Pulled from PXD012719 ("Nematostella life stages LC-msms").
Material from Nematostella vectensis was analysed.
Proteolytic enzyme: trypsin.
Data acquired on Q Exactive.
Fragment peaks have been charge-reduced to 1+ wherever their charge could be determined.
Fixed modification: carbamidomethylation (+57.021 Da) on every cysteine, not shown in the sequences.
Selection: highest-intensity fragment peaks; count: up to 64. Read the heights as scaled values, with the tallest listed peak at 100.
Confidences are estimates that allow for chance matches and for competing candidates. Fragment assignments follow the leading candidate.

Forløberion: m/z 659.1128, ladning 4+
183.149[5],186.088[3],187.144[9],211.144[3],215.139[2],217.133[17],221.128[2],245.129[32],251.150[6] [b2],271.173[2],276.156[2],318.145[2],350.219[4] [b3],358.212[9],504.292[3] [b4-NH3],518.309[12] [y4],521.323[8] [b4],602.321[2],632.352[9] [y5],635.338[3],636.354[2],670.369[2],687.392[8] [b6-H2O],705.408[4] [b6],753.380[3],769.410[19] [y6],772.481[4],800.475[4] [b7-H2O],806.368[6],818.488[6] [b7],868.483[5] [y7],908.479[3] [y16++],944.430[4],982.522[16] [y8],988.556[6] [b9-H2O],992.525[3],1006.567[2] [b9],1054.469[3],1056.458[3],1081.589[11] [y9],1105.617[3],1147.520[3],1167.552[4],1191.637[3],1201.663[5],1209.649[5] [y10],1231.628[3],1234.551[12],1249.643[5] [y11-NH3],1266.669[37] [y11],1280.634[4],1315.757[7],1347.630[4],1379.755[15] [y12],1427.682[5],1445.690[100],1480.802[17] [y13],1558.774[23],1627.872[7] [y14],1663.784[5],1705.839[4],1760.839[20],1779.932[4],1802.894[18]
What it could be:
#1 LHVK(carb)PSISTFTLGQVNVHNPFVR: 0.90
Elemental formula: C120H189N35O32
Matched intensity: 37%
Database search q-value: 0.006
Organism: Nematostella vectensis